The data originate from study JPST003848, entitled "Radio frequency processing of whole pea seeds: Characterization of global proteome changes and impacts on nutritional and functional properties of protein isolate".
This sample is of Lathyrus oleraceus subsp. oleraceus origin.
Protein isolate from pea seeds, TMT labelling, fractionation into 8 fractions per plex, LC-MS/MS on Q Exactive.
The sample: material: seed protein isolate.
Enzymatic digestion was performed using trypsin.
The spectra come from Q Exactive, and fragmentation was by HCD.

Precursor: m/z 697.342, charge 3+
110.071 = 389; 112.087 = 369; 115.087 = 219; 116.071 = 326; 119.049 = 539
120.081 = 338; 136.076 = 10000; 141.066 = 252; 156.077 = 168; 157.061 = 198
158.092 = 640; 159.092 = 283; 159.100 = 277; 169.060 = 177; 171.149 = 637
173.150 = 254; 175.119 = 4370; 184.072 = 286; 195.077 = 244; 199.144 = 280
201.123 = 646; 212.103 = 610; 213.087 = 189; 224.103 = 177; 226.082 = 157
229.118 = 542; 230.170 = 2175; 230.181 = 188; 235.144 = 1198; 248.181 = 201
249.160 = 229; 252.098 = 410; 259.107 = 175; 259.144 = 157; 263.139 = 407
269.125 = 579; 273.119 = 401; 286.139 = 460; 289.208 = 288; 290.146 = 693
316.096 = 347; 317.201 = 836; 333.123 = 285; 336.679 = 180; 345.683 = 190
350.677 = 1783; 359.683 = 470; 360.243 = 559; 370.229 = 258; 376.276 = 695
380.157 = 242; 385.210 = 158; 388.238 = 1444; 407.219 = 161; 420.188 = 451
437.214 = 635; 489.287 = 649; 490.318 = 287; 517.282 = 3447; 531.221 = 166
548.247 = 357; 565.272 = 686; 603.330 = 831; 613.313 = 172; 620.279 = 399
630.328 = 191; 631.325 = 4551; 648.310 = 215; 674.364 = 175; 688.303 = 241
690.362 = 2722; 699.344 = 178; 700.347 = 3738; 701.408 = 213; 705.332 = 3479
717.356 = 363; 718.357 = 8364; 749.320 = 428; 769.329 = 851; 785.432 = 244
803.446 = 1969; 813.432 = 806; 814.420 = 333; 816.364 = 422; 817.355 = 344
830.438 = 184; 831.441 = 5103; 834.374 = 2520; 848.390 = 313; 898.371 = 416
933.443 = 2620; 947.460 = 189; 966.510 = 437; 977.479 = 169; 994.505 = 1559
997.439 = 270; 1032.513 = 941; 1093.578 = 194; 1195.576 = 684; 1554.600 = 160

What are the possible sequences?
[+229.1629]-SAENSLYVVEGM[+15.9949]QFDR
Assignment confidence: 99%

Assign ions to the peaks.
175.119 y1, 290.146 y2, 437.214 y3, 565.272 y4, 769.329 y6, 898.371 y7, 997.439 y8, 317.201 b1, 388.238 b2, 517.282 b3, 631.325 b4, 718.357 b5, 831.441 b6, 994.505 b7, 1093.578 b8, 158.092 y1-NH3, 273.119 y2-NH3, 420.188 y3-NH3, 548.247 y4-NH3, 648.310 y5-CH4SO, 705.332 y6-CH4SO, 834.374 y7-CH4SO, 933.443 y8-CH4SO, 1032.513 y9-CH4SO, 1195.576 y10-CH4SO, 370.229 b2-H2O, 613.313 b4-H2O, 700.347 b5-H2O, 813.432 b6-H2O, 814.420 b6-NH3, 977.479 b7-NH3, 289.208 a1, 360.243 a2, 489.287 a3, 603.330 a4, 690.362 a5, 803.446 a6, 966.510 a7, 171.149 internal VV-CO, 199.144 internal VV, 201.123 internal SL, 229.118 internal VE, 235.144 internal YV-CO, 263.139 internal YV, 286.139 internal VEG, 333.123 internal GM[+15.9949]Q, 385.210 internal VVEG, 112.087 immonium R-NH3, 120.081 immonium F, 136.076 immonium Y, 230.170 cleaved tag

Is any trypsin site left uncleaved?
There are none.

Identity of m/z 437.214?
m/z 437.214: y3, the last 3 residues (FDR), charge 1+.

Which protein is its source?
RuBisCO large subunit-binding protein subunit beta, chloroplastic (P08927, Pisum sativum), residues 230 to 245; it is shared, with other genes numbering 1.

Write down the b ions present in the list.
b1, b2, b3, b4, b5, b6, b7 and b8.